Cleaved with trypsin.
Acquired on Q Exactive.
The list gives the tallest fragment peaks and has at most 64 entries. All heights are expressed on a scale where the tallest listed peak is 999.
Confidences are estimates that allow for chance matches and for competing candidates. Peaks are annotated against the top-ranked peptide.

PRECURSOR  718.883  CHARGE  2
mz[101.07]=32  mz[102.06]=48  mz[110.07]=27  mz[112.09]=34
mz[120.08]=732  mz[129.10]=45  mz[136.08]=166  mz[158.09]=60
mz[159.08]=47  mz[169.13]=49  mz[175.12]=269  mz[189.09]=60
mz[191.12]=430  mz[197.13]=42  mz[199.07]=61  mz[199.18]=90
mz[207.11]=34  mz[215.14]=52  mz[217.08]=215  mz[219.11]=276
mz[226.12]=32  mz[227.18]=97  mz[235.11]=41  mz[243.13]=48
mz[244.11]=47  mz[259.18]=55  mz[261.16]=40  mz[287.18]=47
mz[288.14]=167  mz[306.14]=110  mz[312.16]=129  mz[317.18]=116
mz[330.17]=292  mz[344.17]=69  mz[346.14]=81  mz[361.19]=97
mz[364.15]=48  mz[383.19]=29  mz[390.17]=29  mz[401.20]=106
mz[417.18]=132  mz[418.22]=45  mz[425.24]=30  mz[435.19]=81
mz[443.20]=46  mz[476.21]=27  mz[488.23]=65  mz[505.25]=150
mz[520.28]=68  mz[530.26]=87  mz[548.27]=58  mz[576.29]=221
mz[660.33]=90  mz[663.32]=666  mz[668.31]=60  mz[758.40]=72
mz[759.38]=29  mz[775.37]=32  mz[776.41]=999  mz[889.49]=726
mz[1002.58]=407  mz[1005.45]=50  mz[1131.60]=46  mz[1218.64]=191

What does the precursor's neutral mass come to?
The expression (m/z − 1.00728) × 2 evaluates to 1435.751 Da.

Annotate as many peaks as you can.
175.12 (y1 +R), 418.22 (y3 +GW), 505.25 (y4 +S), 576.29 (y5 +A), 663.32 (y6 +S), 776.41 (y7 +L), 889.49 (y8 +I), 1002.58 (y9 +L), 1131.60 (y10 +E), 1218.64 (y11 +S), 219.11 (b2 +AF), 306.14 (b3 +S), 435.19 (b4 +E), 548.27 (b5 +L), 158.09 (y1-NH3), 344.17 (y2-NH3), 401.20 (y3-NH3), 488.23 (y4-NH3), 758.40 (y7-H2O), 759.38 (y7-NH3), 288.14 (b3-H2O), 417.18 (b4-H2O), 530.26 (b5-H2O), 191.12 (a2), 520.28 (a5), 159.08 (internal SA), 189.09 (internal SE-CO), 199.07 (internal SE-H2O), 199.18 (internal LI-CO), 207.11 (internal FS-CO), 215.14 (internal EL-CO), 217.08 (internal SE), 227.18 (internal LI), 235.11 (internal FS), 243.13 (internal EL), 244.11 (internal GW), 312.16 (internal SEL-H2O), 330.17 (internal SEL), 346.14 (internal FSE-H2O), 364.15 (internal FSE), 102.06 (imm E), 112.09 (imm R-NH3), 120.08 (imm F)

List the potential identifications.
1) AFSELILSASGWR - confident, 99%

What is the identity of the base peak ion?
The peak at m/z 776.41 belongs to y7, i.e. the last 7 residues (LSASGWR), charge 1+.

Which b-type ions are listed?
b2, b3, b4 and b5.

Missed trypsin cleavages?
Missed cleavages: none.

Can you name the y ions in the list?
y1, y3, y4, y5, y6, y7, y8, y9, y10 and y11.